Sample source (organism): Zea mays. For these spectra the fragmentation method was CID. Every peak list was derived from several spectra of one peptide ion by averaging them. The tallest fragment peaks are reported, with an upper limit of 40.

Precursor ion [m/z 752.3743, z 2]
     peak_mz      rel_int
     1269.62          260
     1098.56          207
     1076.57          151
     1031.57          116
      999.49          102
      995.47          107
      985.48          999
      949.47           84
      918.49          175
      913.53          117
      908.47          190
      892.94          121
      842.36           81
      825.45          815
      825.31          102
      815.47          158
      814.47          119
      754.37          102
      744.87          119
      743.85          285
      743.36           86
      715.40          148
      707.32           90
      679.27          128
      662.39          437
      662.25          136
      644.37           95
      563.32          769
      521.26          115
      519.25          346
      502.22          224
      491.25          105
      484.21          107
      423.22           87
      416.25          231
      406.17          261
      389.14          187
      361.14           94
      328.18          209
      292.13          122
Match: SFGNLC(+57.02)YVFGALR
ID confidence: high, 99%
Elemental formula: C69H102N18O18S; Intensity explained: 68%; Bonds covered: 8 of 12; Residues the ladder does not order: S1-F2, G10-R13
Labelled peaks: b3 at 292.13; b4-NH3 at 389.14; b4 at 406.17; y4 at 416.25; a5 at 491.25; b5-NH3 at 502.22; b5 at 519.25; y5 at 563.32; b6-NH3 at 662.25; y6 at 662.39; b6 at 679.27; p-H2O++ at 743.36; p-NH3++ at 743.85; b7-NH3 at 825.31; y7 at 825.45; y8 at 985.48; y9 at 1098.56; y11 at 1269.62